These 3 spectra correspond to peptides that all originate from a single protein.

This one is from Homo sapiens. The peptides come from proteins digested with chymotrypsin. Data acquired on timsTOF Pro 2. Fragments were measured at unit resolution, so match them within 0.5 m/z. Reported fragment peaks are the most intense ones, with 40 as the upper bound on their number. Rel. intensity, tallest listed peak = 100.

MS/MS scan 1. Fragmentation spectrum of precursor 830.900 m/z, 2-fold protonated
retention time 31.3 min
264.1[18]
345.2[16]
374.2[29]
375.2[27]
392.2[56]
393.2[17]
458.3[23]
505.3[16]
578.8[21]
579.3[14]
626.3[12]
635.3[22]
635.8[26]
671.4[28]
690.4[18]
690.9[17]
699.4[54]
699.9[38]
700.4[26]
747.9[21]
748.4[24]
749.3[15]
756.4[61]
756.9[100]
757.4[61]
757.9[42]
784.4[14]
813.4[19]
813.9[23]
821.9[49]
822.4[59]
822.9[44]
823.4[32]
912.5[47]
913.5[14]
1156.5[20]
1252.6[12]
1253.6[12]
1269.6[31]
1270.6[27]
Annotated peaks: 756.4 [b13^2+], 392.2 [y3], 699.4 [b12^2+], 821.9 [parent-18^2+], 912.5 [b8], 1269.6 [b11], 374.2 [y3-18], 671.4 [b6], 1270.6 [b11 M+1], 458.3 [b4], 635.3 [b11^2+], 578.8 [b10^2+], 1156.5 [b10], 264.1 [y2], 393.2 [y3 M+1], 345.2 [b3], 505.3 [y4], 749.3 [y6], 784.4 [b7], 913.5 [b8 M+1], 1252.6 [b11-17], 1253.6 [b11-17 M+1]
Best hit: QDTIGRLQDEIQNM - very strong, 99%

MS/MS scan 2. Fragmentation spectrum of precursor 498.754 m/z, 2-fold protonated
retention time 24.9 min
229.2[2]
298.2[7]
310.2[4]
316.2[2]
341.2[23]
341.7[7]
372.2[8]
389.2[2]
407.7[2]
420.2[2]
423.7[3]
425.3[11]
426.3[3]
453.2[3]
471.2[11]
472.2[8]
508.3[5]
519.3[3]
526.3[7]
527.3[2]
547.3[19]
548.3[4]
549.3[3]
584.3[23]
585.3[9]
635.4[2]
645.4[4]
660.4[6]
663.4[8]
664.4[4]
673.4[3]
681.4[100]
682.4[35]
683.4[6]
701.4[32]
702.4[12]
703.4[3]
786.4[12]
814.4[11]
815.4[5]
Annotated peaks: 681.4 [y6], 682.4 [y6 M+1], 341.2 [y6^2+], 584.3 [y5], 471.2 [y4], 585.3 [y5 M+1], 663.4 [y6-18], 372.2 [y3], 298.2 [b3-18], 526.3 [b5], 508.3 [b5-18], 664.4 [y6-18 M+1], 453.2 [y4-18], 316.2 [b3], 527.3 [b5 M+1]
Best hit: DSLPLVDTH - very strong, 99%

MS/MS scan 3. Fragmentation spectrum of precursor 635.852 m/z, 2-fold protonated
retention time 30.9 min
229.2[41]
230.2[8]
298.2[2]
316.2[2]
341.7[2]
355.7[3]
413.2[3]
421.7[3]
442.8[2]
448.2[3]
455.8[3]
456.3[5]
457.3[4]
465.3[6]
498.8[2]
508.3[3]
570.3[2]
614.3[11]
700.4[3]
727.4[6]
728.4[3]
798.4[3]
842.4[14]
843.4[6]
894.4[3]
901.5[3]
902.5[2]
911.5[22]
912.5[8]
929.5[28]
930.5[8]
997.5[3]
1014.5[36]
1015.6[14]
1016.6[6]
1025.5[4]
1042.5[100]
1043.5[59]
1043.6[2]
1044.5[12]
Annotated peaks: 1042.5 [b9], 1043.5 [b9 M+1], 229.2 [y2], 1014.5 [a9], 929.5 [b8], 911.5 [b8-18], 842.4 [b7], 614.3 [b5], 930.5 [b8 M+1], 727.4 [b6], 843.4 [b7 M+1], 1025.5 [b9-17], 901.5 [a8], 728.4 [b6 M+1]
Best hit: LRETNLDSLPL - very strong, 99%

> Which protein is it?
Vimentin (VIM, P08670).

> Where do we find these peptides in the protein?
QDTIGRLQDEIQNM (359-372), LRETNLDSLPL (423-433), DSLPLVDTH (429-437).

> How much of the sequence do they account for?
29 of its 466 residues (6%).